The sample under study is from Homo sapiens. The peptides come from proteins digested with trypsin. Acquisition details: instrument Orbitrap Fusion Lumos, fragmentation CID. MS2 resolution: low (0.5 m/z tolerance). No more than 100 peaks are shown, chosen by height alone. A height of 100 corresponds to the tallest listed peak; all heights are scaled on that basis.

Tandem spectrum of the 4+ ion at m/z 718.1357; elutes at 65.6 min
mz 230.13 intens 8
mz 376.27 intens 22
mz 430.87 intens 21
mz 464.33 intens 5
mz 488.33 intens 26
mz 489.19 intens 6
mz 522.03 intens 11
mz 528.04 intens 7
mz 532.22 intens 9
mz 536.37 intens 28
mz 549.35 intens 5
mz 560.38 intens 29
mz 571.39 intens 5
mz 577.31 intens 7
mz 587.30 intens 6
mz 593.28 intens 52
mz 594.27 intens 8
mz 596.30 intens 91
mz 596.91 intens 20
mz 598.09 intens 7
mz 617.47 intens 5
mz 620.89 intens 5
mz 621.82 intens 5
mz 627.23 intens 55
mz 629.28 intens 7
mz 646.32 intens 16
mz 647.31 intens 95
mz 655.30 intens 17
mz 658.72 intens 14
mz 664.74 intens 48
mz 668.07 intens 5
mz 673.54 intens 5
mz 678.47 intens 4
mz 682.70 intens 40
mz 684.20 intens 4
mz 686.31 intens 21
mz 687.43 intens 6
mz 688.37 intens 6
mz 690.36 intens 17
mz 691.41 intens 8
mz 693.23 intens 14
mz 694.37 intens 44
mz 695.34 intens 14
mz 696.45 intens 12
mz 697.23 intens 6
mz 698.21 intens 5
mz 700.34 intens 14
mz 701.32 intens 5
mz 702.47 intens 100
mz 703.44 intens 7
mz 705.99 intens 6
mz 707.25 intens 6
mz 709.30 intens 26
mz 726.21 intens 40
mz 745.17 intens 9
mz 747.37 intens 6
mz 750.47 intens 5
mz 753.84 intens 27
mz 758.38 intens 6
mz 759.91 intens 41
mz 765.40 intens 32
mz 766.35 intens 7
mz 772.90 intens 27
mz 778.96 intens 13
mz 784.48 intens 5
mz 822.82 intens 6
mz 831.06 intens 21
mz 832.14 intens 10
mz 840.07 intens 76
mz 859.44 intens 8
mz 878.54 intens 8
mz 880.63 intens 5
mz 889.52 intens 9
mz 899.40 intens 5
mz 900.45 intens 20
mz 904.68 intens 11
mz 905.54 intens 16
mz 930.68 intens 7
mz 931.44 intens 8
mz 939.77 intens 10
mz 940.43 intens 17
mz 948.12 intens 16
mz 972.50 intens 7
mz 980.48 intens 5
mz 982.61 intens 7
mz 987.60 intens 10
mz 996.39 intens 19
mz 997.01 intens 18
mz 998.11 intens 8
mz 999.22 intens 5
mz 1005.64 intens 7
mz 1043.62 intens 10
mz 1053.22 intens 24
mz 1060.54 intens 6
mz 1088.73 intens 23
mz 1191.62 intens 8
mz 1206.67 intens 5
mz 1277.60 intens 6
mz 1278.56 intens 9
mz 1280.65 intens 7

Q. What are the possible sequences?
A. {"(tmt)-TK(tmt)GDDTDTRDDISILATGC(cam)K(tmt)": "very strong"}

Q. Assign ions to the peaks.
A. 376.27 = y1, 430.87 = b4 2+, 488.33 = b5 2+, 522.03 = b10 3+, 536.37 = y2, 560.38 = y13 3+ or b11 3+, 593.28 = y3, 594.27 = y3 isotope, 596.30 = b7 2+ or y9 2+, 627.23 = b13 3+, 647.31 = b8 2+, 664.74 = b14 3+, 694.37 = y4, 695.34 = y4 isotope, 702.47 = b15 3+ or y11-H2O 2+, 709.30 = y17 3+, 726.21 = b16 3+, 747.37 = y5-H2O, 759.91 = b17 3+, 765.40 = y5, 766.35 = y5 isotope, 778.96 = b18 3+, 831.06 = b11-H2O 2+ or y13-H2O 2+, 840.07 = y13 2+ or b11 2+, 878.54 = y6, 931.44 = b13-NH3 2+ or b13-H2O 2+, 940.43 = b13 2+, 948.12 = y15 2+, 987.60 = b14-H2O 2+, 996.39 = b14 2+ or y16-H2O 2+, 1005.64 = y16 2+, 1053.22 = b15 2+, 1088.73 = b16 2+, 1191.62 = b7 or y9

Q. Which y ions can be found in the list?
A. y1, y2, y3, y4, y5, y6, y15, y16 and y17.